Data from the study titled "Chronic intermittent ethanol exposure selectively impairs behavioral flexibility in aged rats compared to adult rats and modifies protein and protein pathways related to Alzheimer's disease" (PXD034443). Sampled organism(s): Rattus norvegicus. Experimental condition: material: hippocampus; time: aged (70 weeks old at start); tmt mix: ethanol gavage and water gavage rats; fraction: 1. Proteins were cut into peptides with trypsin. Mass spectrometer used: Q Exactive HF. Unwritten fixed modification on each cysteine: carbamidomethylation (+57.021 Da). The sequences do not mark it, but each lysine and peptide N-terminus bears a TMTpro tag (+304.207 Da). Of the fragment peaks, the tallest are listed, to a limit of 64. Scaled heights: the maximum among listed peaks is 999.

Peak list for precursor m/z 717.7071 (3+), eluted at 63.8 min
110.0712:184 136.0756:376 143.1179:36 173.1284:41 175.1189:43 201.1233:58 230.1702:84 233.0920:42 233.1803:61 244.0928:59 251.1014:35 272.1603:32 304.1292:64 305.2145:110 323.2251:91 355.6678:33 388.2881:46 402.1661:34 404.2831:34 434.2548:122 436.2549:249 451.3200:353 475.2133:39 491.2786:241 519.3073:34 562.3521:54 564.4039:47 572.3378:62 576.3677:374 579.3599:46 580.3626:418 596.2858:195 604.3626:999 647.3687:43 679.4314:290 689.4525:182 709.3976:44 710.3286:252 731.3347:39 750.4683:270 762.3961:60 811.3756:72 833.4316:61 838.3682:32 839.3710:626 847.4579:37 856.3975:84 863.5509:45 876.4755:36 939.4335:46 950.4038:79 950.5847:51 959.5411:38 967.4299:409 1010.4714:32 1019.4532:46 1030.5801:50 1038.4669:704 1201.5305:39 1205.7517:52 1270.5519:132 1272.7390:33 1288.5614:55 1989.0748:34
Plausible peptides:
  MCNEQAYSLAVEK (confidence 99%)
Modifications: only the fixed ones
Molecular formula: C80[13C]14H153N19[15N]4O29S2
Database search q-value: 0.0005
Observed mass: 2150.099 Da
Termini: one end was not made by the enzyme
Residues the ladder does not order: none
Fragment annotation: b6 (1038.4669), b4 (839.3710), y2 (580.3626), b5 (967.4299), immonium Y (136.0756), y1 (451.3200), y3 (679.4314), y4 (750.4683), b3 (710.3286), b1 (436.2549), b2 (596.2858), b8-H2O (1270.5519), tag ion (305.2145), b5-NH3 (950.4038), a4 (811.3756), NE internal (244.0928), SL internal (201.1233), b8 (1288.5614), y2-H2O (562.3521), y6 (950.5847), a5 (939.4335), y5 (863.5509), YS-H2O internal (233.0920), SL-CO internal (173.1284), b7 (1201.5305), YS internal (251.1014), SLA internal (272.1603), a6 (1010.4714)